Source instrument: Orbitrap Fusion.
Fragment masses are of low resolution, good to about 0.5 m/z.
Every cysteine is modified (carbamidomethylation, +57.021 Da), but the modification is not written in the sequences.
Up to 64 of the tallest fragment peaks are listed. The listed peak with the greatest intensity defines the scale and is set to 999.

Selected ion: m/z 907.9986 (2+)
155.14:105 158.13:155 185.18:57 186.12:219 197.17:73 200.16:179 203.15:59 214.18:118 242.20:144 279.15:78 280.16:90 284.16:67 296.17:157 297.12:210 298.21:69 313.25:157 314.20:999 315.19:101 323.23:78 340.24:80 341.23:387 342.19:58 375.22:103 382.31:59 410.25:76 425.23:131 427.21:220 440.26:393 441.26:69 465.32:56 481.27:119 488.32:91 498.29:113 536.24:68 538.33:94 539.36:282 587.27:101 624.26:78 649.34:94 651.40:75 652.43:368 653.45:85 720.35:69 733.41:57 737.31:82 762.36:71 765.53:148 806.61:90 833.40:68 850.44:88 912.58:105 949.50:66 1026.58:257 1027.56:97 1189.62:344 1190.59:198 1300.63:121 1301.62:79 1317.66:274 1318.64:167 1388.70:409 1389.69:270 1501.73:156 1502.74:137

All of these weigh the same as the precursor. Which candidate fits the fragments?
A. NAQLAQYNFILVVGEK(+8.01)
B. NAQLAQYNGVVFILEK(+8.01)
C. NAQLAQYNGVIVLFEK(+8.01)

NAQLAQYNFILVVGEK(+8.01), candidate A.

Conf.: very high, 99%
Annotated peaks:
314.20	b3
1388.70	y12
440.26	y4
341.23	y3
652.43	y6
1189.62	y10
539.36	y5
1317.66	y11
1389.69	y12 M+1
1026.58	y9
427.21	b4
186.12	b2
297.12	b3-NH3
1190.59	y10 M+1
1318.64	y11 M+1
296.17	b3-H2O
1501.73	y13
158.13	a2
765.53	y7
1502.74	y13 M+1
1300.63	y11-NH3
481.27	b5-NH3
498.29	b5
155.14	y1
912.58	y8
1027.56	y9 M+1
806.61	y14-H2O²⁺
653.45	y6 M+1
1301.62	y11-NH3 M+1
323.23	y3-H2O
410.25	b4-NH3
441.26	y4 M+1
284.16	y2